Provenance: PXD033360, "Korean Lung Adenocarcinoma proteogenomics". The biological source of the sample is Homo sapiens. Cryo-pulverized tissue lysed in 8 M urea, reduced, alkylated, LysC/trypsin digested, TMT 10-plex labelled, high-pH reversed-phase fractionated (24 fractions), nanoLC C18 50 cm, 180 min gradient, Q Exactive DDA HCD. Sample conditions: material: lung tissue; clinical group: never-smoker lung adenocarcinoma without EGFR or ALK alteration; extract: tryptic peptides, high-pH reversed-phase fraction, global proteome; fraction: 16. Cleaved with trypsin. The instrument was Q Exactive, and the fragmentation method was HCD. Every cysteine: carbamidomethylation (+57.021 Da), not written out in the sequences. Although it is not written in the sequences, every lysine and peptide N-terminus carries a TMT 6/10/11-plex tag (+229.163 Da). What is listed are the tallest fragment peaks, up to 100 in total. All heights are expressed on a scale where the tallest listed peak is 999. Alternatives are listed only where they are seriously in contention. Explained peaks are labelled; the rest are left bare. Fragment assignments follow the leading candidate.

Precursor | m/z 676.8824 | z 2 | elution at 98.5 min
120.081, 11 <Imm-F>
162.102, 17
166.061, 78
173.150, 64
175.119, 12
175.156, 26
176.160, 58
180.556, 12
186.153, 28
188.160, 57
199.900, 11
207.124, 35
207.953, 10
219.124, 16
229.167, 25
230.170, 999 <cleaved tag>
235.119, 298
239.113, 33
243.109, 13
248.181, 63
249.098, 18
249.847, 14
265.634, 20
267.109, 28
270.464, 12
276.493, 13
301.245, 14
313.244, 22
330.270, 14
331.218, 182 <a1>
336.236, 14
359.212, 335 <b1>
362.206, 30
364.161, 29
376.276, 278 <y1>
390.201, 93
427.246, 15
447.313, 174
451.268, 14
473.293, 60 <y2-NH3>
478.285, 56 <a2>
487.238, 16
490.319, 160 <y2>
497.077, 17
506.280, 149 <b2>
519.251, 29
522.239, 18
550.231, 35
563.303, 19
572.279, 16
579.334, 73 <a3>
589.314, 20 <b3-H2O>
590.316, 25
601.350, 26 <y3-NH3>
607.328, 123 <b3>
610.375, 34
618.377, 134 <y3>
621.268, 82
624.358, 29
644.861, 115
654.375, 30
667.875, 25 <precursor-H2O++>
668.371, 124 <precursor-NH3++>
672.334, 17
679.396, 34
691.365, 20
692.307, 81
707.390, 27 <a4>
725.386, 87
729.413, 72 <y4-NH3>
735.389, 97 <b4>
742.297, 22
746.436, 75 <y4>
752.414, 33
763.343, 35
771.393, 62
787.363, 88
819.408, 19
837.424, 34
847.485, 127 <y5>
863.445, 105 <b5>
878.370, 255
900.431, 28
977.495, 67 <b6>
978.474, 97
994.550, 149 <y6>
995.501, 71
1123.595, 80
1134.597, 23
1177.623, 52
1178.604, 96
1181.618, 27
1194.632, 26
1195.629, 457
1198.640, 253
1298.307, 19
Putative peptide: EFTQQNK
Posterior probability: 0.99
Chemical formula: C54[13C]8H99N13[15N]2O18
Monoisotopic mass: 1351.7502 Da
Intensity explained: 47%
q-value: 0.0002
Taxon: Homo sapiens
Observed mass: 1351.750 Da
Order taken from the database: none